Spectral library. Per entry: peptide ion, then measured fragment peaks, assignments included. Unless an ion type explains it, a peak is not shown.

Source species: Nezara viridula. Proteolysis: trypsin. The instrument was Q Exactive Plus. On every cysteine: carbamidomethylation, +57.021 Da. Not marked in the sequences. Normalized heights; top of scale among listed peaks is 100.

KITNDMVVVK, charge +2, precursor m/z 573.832
84.081, 60 immonium K-NH3
86.097, 27 immonium L/I
87.056, 4 immonium N
88.040, 2 immonium D
101.108, 7 a1
129.102, 100 y1-H2O
130.086, 16 y1-NH3
147.113, 37 y1
214.192, 2 a2
224.176, 2 b2-H2O
225.160, 1 b2-NH3
228.170, 2 y2-H2O
242.186, 7 b2
246.181, 20 y2
331.126, 2 internal TND
345.249, 8 y3
444.317, 1 y4
460.185, 4 internal NDMV
462.168, 5 internal TNDM
565.322, 10 precursor-NH3++
690.384, 4 y6
703.344, 7 b6
774.418, 1 a7
785.384, 6 b7-NH3
802.410, 16 b7
804.426, 7 y7
901.480, 13 b8
905.473, 41 y8
1000.542, 4 b9
1018.558, 13 y9
Confidence: confident, 99%

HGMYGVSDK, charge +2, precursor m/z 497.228
72.082, 75 immonium V
84.082, 33 immonium K-NH3
88.040, 4 immonium D
104.053, 4 immonium M
110.072, 100 immonium H
129.103, 72 y1-H2O
130.086, 35 y1-NH3
136.076, 18 immonium Y
147.113, 53 y1
167.093, 3 a2
195.088, 18 b2
262.140, 12 y2
326.130, 4 b3
349.172, 12 y3
488.229, 4 precursor-H2O++
856.386, 16 y8
Confidence: confident, 99%

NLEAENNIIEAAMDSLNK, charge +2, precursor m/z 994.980
200.140, 47 a2
211.107, 13 b2-NH3
228.134, 72 b2
261.155, 21 y2
357.175, 23 b3
461.271, 46 y4
557.262, 14 b5
707.341, 17 y6
778.377, 27 y7
978.451, 73 y9
1091.540, 100 y10
1318.665, 17 y12
1432.703, 23 y13
1632.804, 18 y15
Confidence: confident, 99%

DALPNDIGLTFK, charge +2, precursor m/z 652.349
120.081, 15 immonium F
129.102, 11 y1-H2O
130.086, 4 y1-NH3
147.113, 8 y1
157.133, 2 internal AL-CO
159.076, 21 a2
183.149, 2 internal LP-CO
184.108, 4 internal PN-CO
185.128, 1 internal AL
187.071, 58 b2
211.144, 1 internal LP
212.103, 9 internal PN
215.138, 1 internal LT
272.161, 5 a3
294.180, 6 y2
300.156, 12 b3
327.130, 14 internal PND
440.214, 7 internal LPND
493.769, 4 y9-H2O++
494.262, 8 y9-NH3++
497.234, 2 internal PNDIG
502.774, 86 y9++
508.313, 2 y4
559.317, 9 y10++
565.337, 21 y5
610.321, 4 internal PNDIGL
678.418, 12 y6
793.442, 15 y7
907.488, 20 y8
1004.540, 100 y9
Confidence: confident, 99%

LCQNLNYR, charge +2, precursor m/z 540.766
84.045, 8 immonium Q-NH3
86.097, 100 immonium L/I
87.056, 2 immonium N
101.071, 9 immonium Q
133.043, 12 immonium C(cam)
136.075, 11 immonium Y
158.092, 1 y1-NH3
175.119, 17 y1
246.125, 8 a2
274.121, 17 b2
338.182, 26 y2
452.224, 8 y3
475.710, 6 y7-NH3++
484.222, 8 y7++
679.353, 20 y5
790.382, 16 y6-NH3
807.409, 39 y6
967.443, 14 y7
Confidence: confident, 99%